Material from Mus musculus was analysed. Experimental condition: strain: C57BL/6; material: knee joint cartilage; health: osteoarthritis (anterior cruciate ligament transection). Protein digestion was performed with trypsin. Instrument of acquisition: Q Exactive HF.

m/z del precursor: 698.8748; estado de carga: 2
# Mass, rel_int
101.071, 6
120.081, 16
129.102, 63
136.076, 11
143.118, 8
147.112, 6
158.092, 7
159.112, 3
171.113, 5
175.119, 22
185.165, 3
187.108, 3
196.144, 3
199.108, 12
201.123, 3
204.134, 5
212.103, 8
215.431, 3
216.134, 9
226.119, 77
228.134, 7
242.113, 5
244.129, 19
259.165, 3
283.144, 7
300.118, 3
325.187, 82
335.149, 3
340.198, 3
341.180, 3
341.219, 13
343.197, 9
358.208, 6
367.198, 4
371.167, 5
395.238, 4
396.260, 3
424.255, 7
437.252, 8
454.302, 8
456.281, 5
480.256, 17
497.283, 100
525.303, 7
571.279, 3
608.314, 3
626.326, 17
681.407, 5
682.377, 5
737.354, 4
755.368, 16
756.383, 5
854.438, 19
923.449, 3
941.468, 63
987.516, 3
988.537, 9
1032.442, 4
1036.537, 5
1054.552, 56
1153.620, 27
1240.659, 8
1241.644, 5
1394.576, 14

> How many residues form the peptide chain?
12 amino acid residues.

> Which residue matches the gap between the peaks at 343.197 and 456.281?
That is a gap of 113.084, so it matches leucine or isoleucine (L/I) (residue mass 113.084).

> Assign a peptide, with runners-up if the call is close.
(cam)-VSVISVEEPPQR
Estimated probability: 85%
Other possibilities: something unlisted [15%]

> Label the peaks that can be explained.
- Q immonium, 101.07
- a1+, 129.10
- y1-NH3+, 158.09
- int SV-CO, 159.11
- y1+, 175.12
- int SV, 187.11
- int IS, 201.12
- a2+, 216.13
- b2-H2O+, 226.12
- b2+, 244.13
- b3-H2O+, 325.19
- b3+, 343.20
- b4+, 456.28
- y4-NH3+, 480.26
- y4+, 497.28
- b5-H2O+, 525.30
- y5-H2O+, 608.31
- y5+, 626.33
- y6-H2O+, 737.35
- y6+, 755.37
- y7+, 854.44
- y8-H2O+, 923.45
- y8+, 941.47
- y9-H2O+, 1036.54
- y9+, 1054.55
- y10+, 1153.62
- y11+, 1240.66

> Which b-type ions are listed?
b2, b3 and b4.